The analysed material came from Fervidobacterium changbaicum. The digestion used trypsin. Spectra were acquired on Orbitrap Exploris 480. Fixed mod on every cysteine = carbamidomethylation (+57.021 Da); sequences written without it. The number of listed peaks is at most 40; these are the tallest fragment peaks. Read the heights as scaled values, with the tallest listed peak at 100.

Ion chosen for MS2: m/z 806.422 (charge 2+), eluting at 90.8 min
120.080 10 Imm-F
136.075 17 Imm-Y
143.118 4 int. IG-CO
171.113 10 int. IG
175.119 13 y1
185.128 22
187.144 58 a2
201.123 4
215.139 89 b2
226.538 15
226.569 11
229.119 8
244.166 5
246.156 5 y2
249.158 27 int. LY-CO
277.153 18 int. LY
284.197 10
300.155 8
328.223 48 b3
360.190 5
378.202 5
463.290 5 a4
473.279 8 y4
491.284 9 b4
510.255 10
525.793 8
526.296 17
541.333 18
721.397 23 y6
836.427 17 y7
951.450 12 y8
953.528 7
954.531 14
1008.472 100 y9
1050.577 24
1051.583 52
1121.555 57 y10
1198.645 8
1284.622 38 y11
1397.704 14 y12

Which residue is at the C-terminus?
R, that is, arginine.

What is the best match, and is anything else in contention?
TLLYIGDDFTNIAR [confident, 99%]
Probably mixed in: IAVEFPPSIDPLSPK, 2+, precursor 805.45. Ions: b2 185.13, y2 244.17, b3 284.20, y5 541.33, y9 953.53, b9 954.53, y10 1050.58